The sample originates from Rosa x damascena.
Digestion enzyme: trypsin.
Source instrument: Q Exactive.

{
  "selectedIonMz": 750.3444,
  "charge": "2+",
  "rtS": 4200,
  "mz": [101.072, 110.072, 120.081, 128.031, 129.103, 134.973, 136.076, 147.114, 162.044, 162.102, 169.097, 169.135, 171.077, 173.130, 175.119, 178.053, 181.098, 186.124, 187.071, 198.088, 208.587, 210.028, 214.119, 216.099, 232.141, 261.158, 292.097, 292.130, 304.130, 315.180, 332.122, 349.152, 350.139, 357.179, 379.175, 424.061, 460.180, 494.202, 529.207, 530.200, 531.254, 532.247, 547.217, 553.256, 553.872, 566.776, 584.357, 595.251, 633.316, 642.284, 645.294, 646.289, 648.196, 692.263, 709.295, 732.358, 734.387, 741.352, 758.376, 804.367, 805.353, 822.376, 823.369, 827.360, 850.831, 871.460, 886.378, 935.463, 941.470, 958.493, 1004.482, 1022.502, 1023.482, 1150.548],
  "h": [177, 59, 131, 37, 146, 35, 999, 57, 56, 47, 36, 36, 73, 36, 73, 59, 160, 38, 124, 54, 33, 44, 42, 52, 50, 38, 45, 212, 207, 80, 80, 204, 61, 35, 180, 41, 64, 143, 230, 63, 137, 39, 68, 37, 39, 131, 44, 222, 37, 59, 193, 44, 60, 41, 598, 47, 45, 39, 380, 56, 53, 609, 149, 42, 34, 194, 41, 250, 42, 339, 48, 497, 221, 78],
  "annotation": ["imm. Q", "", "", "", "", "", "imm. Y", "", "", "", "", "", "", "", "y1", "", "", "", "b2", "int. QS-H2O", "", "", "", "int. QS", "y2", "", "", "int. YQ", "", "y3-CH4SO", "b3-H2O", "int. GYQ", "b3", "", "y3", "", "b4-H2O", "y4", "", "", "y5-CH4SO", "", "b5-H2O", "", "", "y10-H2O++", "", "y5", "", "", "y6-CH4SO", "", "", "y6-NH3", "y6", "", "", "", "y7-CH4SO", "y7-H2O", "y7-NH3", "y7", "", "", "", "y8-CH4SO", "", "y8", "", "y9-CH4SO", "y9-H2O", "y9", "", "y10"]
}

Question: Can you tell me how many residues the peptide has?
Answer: The peptide has 13 residues.

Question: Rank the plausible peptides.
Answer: EGYQSLLNTDM(+15.99)GR, probability 99%